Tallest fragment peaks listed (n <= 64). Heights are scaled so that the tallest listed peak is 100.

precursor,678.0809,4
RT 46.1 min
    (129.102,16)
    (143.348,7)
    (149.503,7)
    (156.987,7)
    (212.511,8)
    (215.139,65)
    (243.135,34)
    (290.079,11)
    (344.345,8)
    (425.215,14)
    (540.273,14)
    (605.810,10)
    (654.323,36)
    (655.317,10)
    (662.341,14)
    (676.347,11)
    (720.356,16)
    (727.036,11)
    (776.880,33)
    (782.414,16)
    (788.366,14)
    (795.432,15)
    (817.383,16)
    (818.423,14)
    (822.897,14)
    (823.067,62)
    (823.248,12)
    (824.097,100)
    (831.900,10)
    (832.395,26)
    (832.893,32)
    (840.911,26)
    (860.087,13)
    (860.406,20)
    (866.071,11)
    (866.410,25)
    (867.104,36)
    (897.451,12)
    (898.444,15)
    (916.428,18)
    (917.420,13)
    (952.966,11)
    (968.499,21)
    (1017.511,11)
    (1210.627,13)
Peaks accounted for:
215.139 → a2
243.135 → b2
290.079 → internal-EC[Carbamidomethyl]
425.215 → y3
540.273 → y8-NH3++
605.810 → y9++
654.323 → y5
662.341 → y10++
776.880 → y12++
782.414 → y6
788.366 → b6
823.067 → y19+++
831.900 → y13-H2O++
832.395 → y13-NH3++
832.893 → y13-NH3++ isotope
840.911 → y13++
897.451 → y14++
916.428 → b7
952.966 → y15-NH3++
968.499 → y7
Potential peptides:
1. LEC[Carbamidomethyl]EKQQIQNDLNQWKTQYSR: 99%
Mods: carbamidomethylation on C3; Formula: C115H181N35O39S; Monoisotopic mass: 2708.2977 Da; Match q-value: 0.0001; Protein: Desmoplakin (DSP, P15924); Protein positions: 1853-1873; Measured neutral mass: 2708.294 Da

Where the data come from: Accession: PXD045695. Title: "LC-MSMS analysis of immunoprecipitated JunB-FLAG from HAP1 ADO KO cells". The biological source of the sample is Homo sapiens. Recorded for this sample: strain: HAP1; material: cells; genotype: ADO knockout, transfected with JUNB-FLAG plasmid; health: chronic myelogenous leukemia derived cell line; treatment: non-targeting control siRNA; dose: 25 nM siRNA; medium: IMDM; extract: JUNB-FLAG immunoprecipitation (Flag-Trap), Arg-C digest. Instrument: Orbitrap Eclipse (fragmentation by HCD).